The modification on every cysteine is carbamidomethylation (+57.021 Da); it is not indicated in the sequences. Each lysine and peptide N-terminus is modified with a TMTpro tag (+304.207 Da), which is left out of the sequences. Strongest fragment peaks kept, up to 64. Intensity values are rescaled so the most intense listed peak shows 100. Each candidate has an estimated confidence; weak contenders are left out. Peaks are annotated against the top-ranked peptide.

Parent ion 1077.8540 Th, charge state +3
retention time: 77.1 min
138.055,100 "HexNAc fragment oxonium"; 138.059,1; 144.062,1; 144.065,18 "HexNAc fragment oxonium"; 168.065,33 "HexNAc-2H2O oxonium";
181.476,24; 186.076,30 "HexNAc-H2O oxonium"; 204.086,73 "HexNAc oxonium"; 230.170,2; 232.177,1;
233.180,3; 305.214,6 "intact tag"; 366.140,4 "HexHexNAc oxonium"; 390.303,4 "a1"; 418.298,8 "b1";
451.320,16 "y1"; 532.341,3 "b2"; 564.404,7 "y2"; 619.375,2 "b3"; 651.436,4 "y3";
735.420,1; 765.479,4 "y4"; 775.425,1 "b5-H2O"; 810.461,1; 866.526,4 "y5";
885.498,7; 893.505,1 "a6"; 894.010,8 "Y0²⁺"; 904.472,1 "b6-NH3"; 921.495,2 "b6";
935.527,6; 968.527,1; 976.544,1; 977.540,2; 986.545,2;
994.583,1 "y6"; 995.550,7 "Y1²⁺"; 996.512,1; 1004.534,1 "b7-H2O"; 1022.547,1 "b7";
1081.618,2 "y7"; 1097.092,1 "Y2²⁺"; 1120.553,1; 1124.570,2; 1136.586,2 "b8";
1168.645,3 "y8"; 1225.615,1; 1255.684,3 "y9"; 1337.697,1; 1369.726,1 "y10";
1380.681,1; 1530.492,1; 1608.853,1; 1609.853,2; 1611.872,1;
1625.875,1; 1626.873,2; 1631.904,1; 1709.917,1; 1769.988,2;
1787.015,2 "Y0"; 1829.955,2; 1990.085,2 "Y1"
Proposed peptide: LNSSSQTNSLK, glycosylated (about 1445 Da of glycan, composition uncertain) 0.90

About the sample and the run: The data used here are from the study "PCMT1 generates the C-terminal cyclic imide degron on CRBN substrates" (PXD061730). Species in the dataset: Homo sapiens and Mus musculus. The sample: run type: fraction series; material: hippocampus; tmt channels: wild type and Crbn knockout mice (4 each); fraction: 10. Peptides were generated by digestion with trypsin. Instrument: Orbitrap Eclipse (fragmentation by HCD).